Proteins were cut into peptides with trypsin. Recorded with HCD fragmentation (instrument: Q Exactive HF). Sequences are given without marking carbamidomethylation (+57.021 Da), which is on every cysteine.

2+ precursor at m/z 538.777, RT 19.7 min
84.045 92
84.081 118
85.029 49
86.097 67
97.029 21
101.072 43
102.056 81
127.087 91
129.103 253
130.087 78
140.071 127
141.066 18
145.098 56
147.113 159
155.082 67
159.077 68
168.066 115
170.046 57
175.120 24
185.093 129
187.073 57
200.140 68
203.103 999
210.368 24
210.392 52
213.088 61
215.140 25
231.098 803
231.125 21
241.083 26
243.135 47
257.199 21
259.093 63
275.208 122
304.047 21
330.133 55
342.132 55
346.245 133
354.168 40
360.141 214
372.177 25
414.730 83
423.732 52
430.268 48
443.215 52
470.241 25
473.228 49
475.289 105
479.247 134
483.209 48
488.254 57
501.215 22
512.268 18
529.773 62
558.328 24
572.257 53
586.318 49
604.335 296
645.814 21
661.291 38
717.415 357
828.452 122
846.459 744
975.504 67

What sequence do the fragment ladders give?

At charge 2+, a precursor m/z of 538.777 gives a neutral mass of 1075.539 Da.

For the y series, read from the C-terminus and start from water plus a proton (19.018):
y1 147.113: +128.095 = K
y2 275.208: +128.095 = K
y3 346.245: +71.037 = A
y4 475.289: +129.044 = E
y5 604.335: +129.046 = E
y6 717.415: +113.080 = L/I
y7 846.459: +129.044 = E
y8 975.504: +129.045 = E
The gap from the last y ion to the whole peptide (MH+) is 101.04, which corresponds to T

b series, reading in from the N-terminus, initial value a proton (1.007):
b2 231.098: +230.091 = a mass that would fit E + T, or M + V
b3 360.141: +129.043 = E
b4 473.228: +113.087 = L/I

It matches TEELEEAKK, which is 1075.540 Da by calculation. Telling L from I takes more than these masses.

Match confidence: firm
Peak identities: immonium E-H2O (84.045), immonium K-NH3 (84.081), immonium L/I (86.097), immonium E (102.056), y1-H2O (129.103), y1-NH3 (130.087), y1 (147.113), int AK (200.140), a2 (203.103), b2-H2O (213.088), int EL-CO (215.140), b2 (231.098), int EE-H2O (241.083), int EL (243.135), y2-H2O (257.199), int EE (259.093), y2 (275.208), int EEA (330.133), b3-H2O (342.132), y3 (346.245), int EEL-H2O (354.168), b3 (360.141), int EEL (372.177), y7-H2O 2+ (414.730), y7 2+ (423.732), int LEEA (443.215), b4 (473.228), y4 (475.289), y8-H2O 2+ (479.247), y8 2+ (488.254), parent-H2O 2+ (529.773), y5-H2O (586.318), y5 (604.335), y6 (717.415), y7-H2O (828.452), y7 (846.459), y8 (975.504)